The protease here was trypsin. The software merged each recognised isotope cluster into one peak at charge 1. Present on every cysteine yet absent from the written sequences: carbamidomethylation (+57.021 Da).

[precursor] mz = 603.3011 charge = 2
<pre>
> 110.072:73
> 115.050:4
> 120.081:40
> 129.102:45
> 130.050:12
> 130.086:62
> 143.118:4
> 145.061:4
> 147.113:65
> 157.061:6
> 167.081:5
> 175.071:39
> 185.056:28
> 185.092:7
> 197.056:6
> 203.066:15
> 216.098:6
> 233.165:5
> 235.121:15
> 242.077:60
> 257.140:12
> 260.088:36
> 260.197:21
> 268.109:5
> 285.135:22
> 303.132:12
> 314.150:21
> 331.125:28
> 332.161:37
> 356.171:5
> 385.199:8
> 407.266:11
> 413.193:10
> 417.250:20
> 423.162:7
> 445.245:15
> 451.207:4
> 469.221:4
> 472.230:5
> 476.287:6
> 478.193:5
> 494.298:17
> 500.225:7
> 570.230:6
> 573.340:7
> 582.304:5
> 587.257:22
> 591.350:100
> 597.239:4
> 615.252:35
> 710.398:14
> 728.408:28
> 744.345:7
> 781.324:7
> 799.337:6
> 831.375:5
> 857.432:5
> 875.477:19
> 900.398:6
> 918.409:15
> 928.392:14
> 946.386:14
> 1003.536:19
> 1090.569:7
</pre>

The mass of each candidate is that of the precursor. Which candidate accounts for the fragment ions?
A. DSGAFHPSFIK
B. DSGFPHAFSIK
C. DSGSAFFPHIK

Candidate A: DSGAFHPSFIK.

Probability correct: 0.99
Labelled peaks:
147.113 y1
260.197 y2
407.266 y3
494.298 y4
591.350 y5
728.408 y6
875.477 y7
1003.536 y9
1090.569 y10
203.066 b2
260.088 b3
331.125 b4
478.193 b5
615.252 b6
799.337 b8
129.102 y1-18
130.086 y1-17
476.287 y4-18
573.340 y5-18
710.398 y6-18
185.056 b2-18
242.077 b3-18
597.239 b6-18
781.324 b8-18
928.392 b9-18
175.071 a2
303.132 a4
587.257 a6
145.061 int. SG
167.081 int. PS-18
185.092 int. PS
216.098 int. SGA
235.121 int. HP
257.140 int. FH-28
285.135 int. FH
314.150 int. PSF-18
332.161 int. PSF
356.171 int. AFH
413.193 int. GAFH
445.245 int. PSFI
469.221 int. FHPS
110.072 Imm-H
120.081 Imm-F